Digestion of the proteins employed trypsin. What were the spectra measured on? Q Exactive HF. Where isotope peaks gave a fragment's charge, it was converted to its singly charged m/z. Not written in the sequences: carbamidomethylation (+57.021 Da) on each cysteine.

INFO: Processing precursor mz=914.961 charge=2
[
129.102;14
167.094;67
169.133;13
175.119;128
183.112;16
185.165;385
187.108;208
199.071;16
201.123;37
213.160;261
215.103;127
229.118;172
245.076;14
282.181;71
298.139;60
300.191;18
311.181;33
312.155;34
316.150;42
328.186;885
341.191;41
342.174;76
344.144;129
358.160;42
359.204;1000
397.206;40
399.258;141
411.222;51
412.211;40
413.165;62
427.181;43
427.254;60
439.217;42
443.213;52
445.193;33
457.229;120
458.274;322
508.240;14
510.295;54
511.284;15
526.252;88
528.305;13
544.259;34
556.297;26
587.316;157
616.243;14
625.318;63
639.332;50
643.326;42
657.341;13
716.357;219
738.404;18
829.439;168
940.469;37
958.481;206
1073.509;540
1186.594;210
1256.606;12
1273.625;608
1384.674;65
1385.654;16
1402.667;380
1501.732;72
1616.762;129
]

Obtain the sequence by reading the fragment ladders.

The neutral mass is 1827.907 Da for the 2+ precursor at m/z 914.961.

With water plus a proton (19.018) as the starting point, the y ladder from the C-terminus reads:
y1 175.119: +156.101 = R
y3 359.204: +184.085 = maybe P + S; order not shown
y4 458.274: +99.070 = V
y5 587.316: +129.042 = E
y6 716.357: +129.041 = E
y7 829.439: +113.082 = L/I
y8 958.481: +129.042 = E
y9 1073.509: +115.028 = D
y10 1186.594: +113.085 = L/I
y11 1273.625: +87.031 = S
y12 1402.667: +129.042 = E
y13 1501.732: +99.065 = V
y14 1616.762: +115.030 = D
Gap from the last y ion to MH+: 212.15 = maybe L/I + V; order not shown

b ladder, read from the N-terminal end, beginning with a proton (1.007):
b2 213.160: +212.153 = maybe L/I + V; order not shown
b3 328.186: +115.026 = D
b4 427.254: +99.068 = V
b5 556.297: +129.043 = E
b6 643.326: +87.029 = S

Combined: {212.153}DVESLDELEEV{184.085}R. These steps give only the mass of each gap. Any L could be I.

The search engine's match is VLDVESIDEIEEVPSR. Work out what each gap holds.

212.153 = VL (calculated 212.152)
184.085 = PS (calculated 184.085)
Whole peptide: calculated 1827.910 Da, measured 1827.907.

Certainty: very high, 99%
Marked peaks: 175.119 is y1, 359.204 is y3, 458.274 is y4, 587.316 is y5, 716.357 is y6, 829.439 is y7, 958.481 is y8, 1073.509 is y9, 1186.594 is y10, 1273.625 is y11, 1402.667 is y12, 1501.732 is y13, 1616.762 is y14, 213.160 is b2, 328.186 is b3, 427.254 is b4, 556.297 is b5, 643.326 is b6, 341.191 is y3-H2O, 342.174 is y3-NH3, 940.469 is y8-H2O, 1256.606 is y11-NH3, 1385.654 is y12-NH3, 625.318 is b6-H2O, 738.404 is b7-H2O, 185.165 is a2, 300.191 is a3, 399.258 is a4, 528.305 is a5, 183.112 is SI-H2O internal, 187.108 is DV-CO internal, 201.123 is SI internal, 215.103 is DV internal, 229.118 is LD internal, 245.076 is DE internal, 298.139 is VES-H2O internal, 316.150 is VES internal, 344.144 is DVE internal, 358.160 is IDE internal, 445.193 is ESID internal, 457.229 is LDVE internal